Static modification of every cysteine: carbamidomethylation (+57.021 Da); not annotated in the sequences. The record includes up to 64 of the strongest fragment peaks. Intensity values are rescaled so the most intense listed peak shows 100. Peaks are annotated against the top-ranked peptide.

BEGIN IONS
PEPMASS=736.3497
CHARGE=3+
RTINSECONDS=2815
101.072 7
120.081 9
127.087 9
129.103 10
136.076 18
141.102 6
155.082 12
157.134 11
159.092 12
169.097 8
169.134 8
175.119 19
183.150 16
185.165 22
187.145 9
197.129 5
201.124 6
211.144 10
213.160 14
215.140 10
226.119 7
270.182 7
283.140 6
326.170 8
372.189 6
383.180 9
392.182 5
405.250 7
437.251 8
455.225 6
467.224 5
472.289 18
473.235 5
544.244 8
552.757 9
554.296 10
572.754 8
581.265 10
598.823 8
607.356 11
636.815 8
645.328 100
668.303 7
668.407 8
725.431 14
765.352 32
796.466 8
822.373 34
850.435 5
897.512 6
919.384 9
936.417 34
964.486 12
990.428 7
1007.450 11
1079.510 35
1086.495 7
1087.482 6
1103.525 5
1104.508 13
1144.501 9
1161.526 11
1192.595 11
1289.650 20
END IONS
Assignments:
y_1 +R: 175.119
y_3 +YE: 467.224
y_4 +N: 581.265
y_5 +S: 668.303
y_6 +P: 765.352
y_6++: 383.180
y_7 +G: 822.373
y_8 +N: 936.417
y_9 +A: 1007.450
y_10 +P: 1104.508
y_10++: 552.757
y_11 +G: 1161.526
b_2 +LV: 213.160
b_3 +G: 270.182
b_11: 1103.525
y_8-NH3: 919.384
y_9-NH3: 990.428
y_10-NH3: 1087.482
y_10-NH3++: 544.244
y_11-NH3: 1144.501
y_11-NH3++: 572.754
b_11-NH3: 1086.495
a_2: 185.165
internal GP-CO: 127.087
internal PA-CO: 141.102
internal GP: 155.082
internal PA: 169.097
internal AGP: 226.119
internal PAN: 283.140
immonium Q: 101.072
immonium Y: 136.076
immonium W: 159.092
Top candidate: LVGYWGQNGAGPANGPSNYER 99%
Calculated monoisotopic mass: 2206.0192 Da
Explained intensity: 48%
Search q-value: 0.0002
Protein match: chitinase (LOC116307000, A0A6P8J0J2)
Neutral mass: 2206.027 Da
Residues whose order the peaks leave open: L1-V2, Y4-A10, Y19-E20

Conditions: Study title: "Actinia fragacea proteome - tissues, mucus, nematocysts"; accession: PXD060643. The analysed material came from Actinia fragacea. The sample: extract: SDT buffer protein extract, trypsin digest. The proteins had been digested by trypsin. Instrument: Q Exactive HF; fragmentation: HCD.